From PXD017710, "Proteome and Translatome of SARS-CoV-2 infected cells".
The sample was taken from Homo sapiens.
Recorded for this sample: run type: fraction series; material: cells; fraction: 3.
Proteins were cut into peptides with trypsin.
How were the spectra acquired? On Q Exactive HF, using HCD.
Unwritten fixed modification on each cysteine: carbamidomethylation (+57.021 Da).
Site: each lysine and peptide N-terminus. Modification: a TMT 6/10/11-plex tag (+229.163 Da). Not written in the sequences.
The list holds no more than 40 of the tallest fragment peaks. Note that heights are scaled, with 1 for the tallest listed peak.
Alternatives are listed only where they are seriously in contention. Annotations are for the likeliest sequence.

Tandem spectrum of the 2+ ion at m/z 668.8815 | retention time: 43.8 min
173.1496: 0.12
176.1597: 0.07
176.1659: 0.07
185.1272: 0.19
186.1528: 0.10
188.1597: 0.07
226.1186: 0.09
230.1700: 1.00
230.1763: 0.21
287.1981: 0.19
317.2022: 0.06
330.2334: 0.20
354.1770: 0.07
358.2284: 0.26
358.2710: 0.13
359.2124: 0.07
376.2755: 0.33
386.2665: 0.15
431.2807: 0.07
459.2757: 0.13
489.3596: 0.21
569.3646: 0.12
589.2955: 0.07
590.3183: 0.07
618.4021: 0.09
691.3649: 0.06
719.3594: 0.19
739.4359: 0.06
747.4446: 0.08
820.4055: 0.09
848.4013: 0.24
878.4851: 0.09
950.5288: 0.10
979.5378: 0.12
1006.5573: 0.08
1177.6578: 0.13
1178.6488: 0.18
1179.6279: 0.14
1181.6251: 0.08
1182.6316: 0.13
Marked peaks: 376.2755 [y1], 489.3596 [y2], 618.4021 [y3], 747.4446 [y4], 878.4851 [y5], 979.5378 [y6], 358.2284 [b1], 459.2757 [b2], 590.3183 [b3], 719.3594 [b4], 848.4013 [b5], 330.2334 [a1], 431.2807 [a2], 691.3649 [a4], 820.4055 [a5], 230.1700 [whole tag]
Best candidate: QTMEELK 99%
Modified residues: only the fixed ones
Chemical formula: C52[13C]8H103N11[15N]2O18S
Calculated mass: 1335.7474 Da
Error: +0.8 ppm
Intensity explained: 55%
Backbone bonds with an ion: 6 of 6
Observed mass: 1335.748 Da